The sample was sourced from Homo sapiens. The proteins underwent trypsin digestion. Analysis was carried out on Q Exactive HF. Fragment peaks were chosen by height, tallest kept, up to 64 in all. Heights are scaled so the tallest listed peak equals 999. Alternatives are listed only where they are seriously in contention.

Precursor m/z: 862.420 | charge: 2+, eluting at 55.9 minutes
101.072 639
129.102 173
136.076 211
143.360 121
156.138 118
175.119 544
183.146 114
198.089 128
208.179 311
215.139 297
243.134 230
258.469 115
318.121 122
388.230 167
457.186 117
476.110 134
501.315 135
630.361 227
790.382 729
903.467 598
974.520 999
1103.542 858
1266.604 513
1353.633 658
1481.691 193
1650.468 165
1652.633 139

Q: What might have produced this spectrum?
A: LEQSYEALC(+57.02)ELAAAR
Confidence: 99%
Alternatives: n/a

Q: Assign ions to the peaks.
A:
101.072: Imm-Q
136.076: Imm-Y
175.119: y1
215.139: a2
243.134: b2
388.230: y4
501.315: y5
630.361: y6
790.382: y7
903.467: y8
974.520: y9
1103.542: y10
1266.604: y11
1353.633: y12
1481.691: y13